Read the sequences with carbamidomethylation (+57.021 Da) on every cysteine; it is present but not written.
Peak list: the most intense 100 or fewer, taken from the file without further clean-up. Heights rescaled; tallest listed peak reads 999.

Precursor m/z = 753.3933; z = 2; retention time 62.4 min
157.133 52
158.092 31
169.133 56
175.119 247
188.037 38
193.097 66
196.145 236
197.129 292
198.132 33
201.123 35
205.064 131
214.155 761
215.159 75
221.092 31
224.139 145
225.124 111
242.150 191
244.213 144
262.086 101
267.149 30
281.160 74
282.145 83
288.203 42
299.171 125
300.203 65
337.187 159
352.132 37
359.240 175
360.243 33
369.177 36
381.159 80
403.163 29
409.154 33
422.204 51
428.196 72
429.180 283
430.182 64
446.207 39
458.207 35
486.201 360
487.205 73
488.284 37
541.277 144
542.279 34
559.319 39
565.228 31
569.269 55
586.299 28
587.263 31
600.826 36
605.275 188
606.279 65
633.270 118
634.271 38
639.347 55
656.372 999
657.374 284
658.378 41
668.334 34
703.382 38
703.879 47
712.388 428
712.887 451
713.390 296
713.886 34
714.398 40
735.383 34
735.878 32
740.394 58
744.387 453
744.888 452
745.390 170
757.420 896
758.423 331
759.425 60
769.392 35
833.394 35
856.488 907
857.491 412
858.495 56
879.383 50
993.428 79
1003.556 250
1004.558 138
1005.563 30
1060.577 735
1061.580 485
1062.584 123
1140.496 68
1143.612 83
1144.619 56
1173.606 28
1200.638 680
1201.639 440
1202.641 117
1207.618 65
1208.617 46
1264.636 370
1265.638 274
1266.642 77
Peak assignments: y1 +R at 175.119 | y2 +I at 288.203 | y3 +A at 359.240 | y4 +E at 488.284 | y5 +A at 559.319 | y6 +P at 656.372 | y7 +T at 757.420 | y8 +V at 856.488 | y9 +F at 1003.556 | y10 +G at 1060.577 | y11 +M[+15.9949] at 1207.618 | y12 +G at 1264.636 | b2 +QI at 242.150 | b3 +G at 299.171 | b4 +M[+15.9949] at 446.207 | y1-NH3 at 158.092 | y6-NH3 at 639.347 | y7-NH3 at 740.394 | y11-CH4SO at 1143.612 | y12-CH4SO at 1200.638 | b2-H2O at 224.139 | b2-NH3 at 225.124 | b3-H2O at 281.160 | b3-NH3 at 282.145 | b4-H2O at 428.196 | b4-NH3 at 429.180 | b5-NH3 at 486.201 | b6-CH4SO at 586.299 | b6-NH3 at 633.270 | b8-NH3 at 833.394 | a2 at 214.155 | p-H2O²⁺ at 744.387 | int VT at 201.123 | int GM[+15.9949] at 205.064 | int GM[+15.9949]G at 262.086 | int M[+15.9949]GF at 352.132 | int PAEA at 369.177 | int GM[+15.9949]GF at 409.154 | a2 M+1 at 215.159 | y3 M+1 at 360.243 | b4-NH3 M+1 at 430.182 | b5-NH3 M+1 at 487.205 | b6-NH3 M+1 at 634.271 | y6 M+1 at 657.374 | y6 M+2 at 658.378 | p-H2O²⁺ M+1 at 744.888 | p-H2O²⁺ M+2 at 745.390 | y7 M+1 at 758.423 | y7 M+2 at 759.425 | y8 M+1 at 857.491 | y8 M+2 at 858.495 | y9 M+1 at 1004.558 | y9 M+2 at 1005.563 | y10 M+1 at 1061.580 | y10 M+2 at 1062.584 | y11-CH4SO M+1 at 1144.619 | y12-CH4SO M+1 at 1201.639 | y12-CH4SO M+2 at 1202.641 | y11 M+1 at 1208.617 | y12 M+1 at 1265.638 | y12 M+2 at 1266.642
Candidate peptides:
1. QIGM[+15.9949]GFVTPAEAIR, high
PTMs: oxidation on M4
Chemical formula: C66H108N18O20S
Monoisotopic mass: 1504.7708 Da
Precursor error: +0.8 ppm
Protein's organism: Entamoeba histolytica
Observed mass: 1504.772 Da
Residues whose order the peaks leave open: Q1-I2

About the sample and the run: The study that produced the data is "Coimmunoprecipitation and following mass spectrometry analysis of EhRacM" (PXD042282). Derived from Entamoeba histolytica HM-1:IMSS. The sample was digested using trypsin. The mass spectrometer used for acquisition was Orbitrap Fusion Lumos.